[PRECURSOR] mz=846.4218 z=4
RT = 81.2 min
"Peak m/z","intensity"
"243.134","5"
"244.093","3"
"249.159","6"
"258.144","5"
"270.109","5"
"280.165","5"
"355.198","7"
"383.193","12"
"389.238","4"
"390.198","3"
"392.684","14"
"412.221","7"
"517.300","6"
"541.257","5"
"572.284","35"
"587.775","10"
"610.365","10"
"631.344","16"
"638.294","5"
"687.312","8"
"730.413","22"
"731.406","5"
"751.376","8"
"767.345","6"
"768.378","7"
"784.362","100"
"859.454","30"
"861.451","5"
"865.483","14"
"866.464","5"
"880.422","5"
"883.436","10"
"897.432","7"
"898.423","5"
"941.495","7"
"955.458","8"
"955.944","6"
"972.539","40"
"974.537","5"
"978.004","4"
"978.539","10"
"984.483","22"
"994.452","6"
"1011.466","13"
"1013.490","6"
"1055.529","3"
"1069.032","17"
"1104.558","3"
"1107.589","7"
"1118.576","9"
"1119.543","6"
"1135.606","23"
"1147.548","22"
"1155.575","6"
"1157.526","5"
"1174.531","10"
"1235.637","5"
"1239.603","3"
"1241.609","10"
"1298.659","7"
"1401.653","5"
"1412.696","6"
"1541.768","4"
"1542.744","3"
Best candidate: KVPDGLPSALEQLYMEHNNVYTVPDSYFR (prob. 0.90)
Molecular formula: C153H228N38O47S
Calculated mass: 3381.6340 Da
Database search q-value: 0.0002
Species: Homo sapiens
Order not shown by the fragments: K1-L6, P7-A9, L10-N19, S26-R29
Peaks accounted for: 243.134 int. LE, 270.109 int. PDG, 355.198 int. GLPS, 383.193 int. PDGL, 392.684 y(6) 2+, 572.284 y(4), 610.365 b(6), 687.312 y(5), 767.345 y(6)-NH3, 784.362 y(6), 865.483 b(9), 883.436 y(7), 984.483 y(8), 1069.032 b(19) 2+, 1118.576 b(20) 2+, 1147.548 y(9), 1241.609 b(22)-H2O 2+

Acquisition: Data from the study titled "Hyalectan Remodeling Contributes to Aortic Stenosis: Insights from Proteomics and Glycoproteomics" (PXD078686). The sample was sourced from Homo sapiens. The sample: material: aortic valve leaflet; extract: 4 M guanidine hydrochloride extract (core matrisome), deglycosylated. Digestion was done with trypsin. The mass spectrometer used was Q Exactive HF, with HCD as the fragmentation method.